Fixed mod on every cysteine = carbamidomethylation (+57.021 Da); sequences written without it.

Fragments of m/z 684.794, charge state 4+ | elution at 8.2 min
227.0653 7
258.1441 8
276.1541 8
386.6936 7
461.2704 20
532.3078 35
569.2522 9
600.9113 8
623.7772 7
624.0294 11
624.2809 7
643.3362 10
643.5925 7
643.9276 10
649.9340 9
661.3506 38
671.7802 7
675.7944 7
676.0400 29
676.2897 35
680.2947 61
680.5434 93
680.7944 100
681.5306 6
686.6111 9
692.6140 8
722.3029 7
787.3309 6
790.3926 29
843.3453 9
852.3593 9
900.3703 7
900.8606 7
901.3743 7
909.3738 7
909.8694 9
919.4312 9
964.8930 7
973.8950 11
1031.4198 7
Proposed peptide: EDEKEREDGKEDEGGNEEEAGKEK (0.90)
Modified residues: none
Calculated monoisotopic mass: 2735.1642 Da
Matched intensity: 79%
Bonds covered: 9 of 23
Protein's organism: Homo sapiens
Measured neutral mass: 2735.147 Da
Order not fixed by the main ion series: E1-D2, E3-D8, G9-G15, G21-K22, E23-K24
Assigned peaks: {"276.1541": "y2", "461.2704": "y4", "532.3078": "y5", "661.3506": "y6", "790.3926": "y7", "919.4312": "y8", "569.2522": "y16+++", "623.7772": "y22++++", "1031.4198": "b8", "852.3593": "b15++", "909.3738": "b16++", "973.8950": "b17++", "692.6140": "b18+++", "258.1441": "y2-H2O", "643.3362": "y6-H2O", "386.6936": "y7-H2O++", "227.0653": "b2-H2O", "722.3029": "b12-NH3++", "843.3453": "b15-H2O++", "900.3703": "b16-H2O++", "900.8606": "b16-NH3++", "964.8930": "b17-H2O++", "680.2947": "precursor-H2O++++", "680.5434": "precursor-NH3++++", "624.0294": "y22++++ 13C", "624.2809": "y22++++ 13C2", "680.7944": "precursor-NH3++++ 13C", "909.8694": "b16++ 13C"}

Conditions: The sample was obtained from Homo sapiens. Digestion enzyme: trypsin. Peptide fragmentation: HCD.